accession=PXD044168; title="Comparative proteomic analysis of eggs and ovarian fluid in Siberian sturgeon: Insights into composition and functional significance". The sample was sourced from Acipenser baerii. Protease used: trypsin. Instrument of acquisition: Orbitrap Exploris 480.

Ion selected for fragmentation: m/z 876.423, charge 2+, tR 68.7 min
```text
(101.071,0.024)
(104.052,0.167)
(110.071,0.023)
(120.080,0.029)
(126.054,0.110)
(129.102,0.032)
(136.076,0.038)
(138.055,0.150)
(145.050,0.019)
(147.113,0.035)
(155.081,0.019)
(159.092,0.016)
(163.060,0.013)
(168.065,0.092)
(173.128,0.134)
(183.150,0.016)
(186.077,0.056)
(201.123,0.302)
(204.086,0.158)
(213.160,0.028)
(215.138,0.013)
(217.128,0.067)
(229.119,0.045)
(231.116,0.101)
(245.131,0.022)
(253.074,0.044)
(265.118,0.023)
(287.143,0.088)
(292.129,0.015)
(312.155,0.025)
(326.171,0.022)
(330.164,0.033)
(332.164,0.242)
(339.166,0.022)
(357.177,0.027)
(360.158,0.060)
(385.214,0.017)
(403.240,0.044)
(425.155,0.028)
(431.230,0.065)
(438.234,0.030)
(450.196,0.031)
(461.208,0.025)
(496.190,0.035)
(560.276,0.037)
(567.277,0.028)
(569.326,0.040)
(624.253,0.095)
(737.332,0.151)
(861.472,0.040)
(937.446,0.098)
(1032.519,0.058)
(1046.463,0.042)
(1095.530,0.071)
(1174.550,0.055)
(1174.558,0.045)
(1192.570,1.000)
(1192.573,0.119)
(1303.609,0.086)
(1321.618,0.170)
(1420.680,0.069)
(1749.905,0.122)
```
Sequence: SLMVEPGTTVLQAC[+45.9877]EK
Chance of being right: 99%
Modified residues: methylthio (MMTS) blocking on C14
Chemical formula: C73H126N18O25S3
Share of listed intensity explained: 67%
Cleavages seen: 11 of 15
Neutral mass: 1750.831 Da
Stretches of unproven order: S1-L2, G7-T8, T9-V10, C14-E15
What each peak is:
```text
(101.071,0.024) [Imm-Q]
(104.052,0.167) [Imm-M]
(110.071,0.023) [?]
(120.080,0.029) [?]
(126.054,0.110) [?]
(129.102,0.032) [y1-H2O]
(136.076,0.038) [?]
(138.055,0.150) [?]
(145.050,0.019) [?]
(147.113,0.035) [y1]
(155.081,0.019) [internal PG]
(159.092,0.016) [?]
(163.060,0.013) [?]
(168.065,0.092) [?]
(173.128,0.134) [a2]
(183.150,0.016) [?]
(186.077,0.056) [?]
(201.123,0.302) [b2]
(204.086,0.158) [?]
(213.160,0.028) [internal VL]
(215.138,0.013) [?]
(217.128,0.067) [?]
(229.119,0.045) [internal VE]
(231.116,0.101) [internal MV]
(245.131,0.022) [internal LM]
(253.074,0.044) [?]
(265.118,0.023) [?]
(287.143,0.088) [?]
(292.129,0.015) [?]
(312.155,0.025) [?]
(326.171,0.022) [internal VEP]
(330.164,0.033) [?]
(332.164,0.242) [b3]
(339.166,0.022) [?]
(357.177,0.027) [internal PGTT]
(360.158,0.060) [internal MVE]
(385.214,0.017) [?]
(403.240,0.044) [a4]
(425.155,0.028) [y3]
(431.230,0.065) [b4]
(438.234,0.030) [?]
(450.196,0.031) [?]
(461.208,0.025) [?]
(496.190,0.035) [y4]
(560.276,0.037) [b5]
(567.277,0.028) [?]
(569.326,0.040) [internal PGTTVL]
(624.253,0.095) [y5]
(737.332,0.151) [y6]
(861.472,0.040) [?]
(937.446,0.098) [y8]
(1032.519,0.058) [?]
(1046.463,0.042) [?]
(1095.530,0.071) [y10]
(1174.550,0.055) [?]
(1174.558,0.045) [y11-H2O]
(1192.570,1.000) [y11]
(1192.573,0.119) [?]
(1303.609,0.086) [y12-H2O]
(1321.618,0.170) [y12]
(1420.680,0.069) [y13]
(1749.905,0.122) [?]
```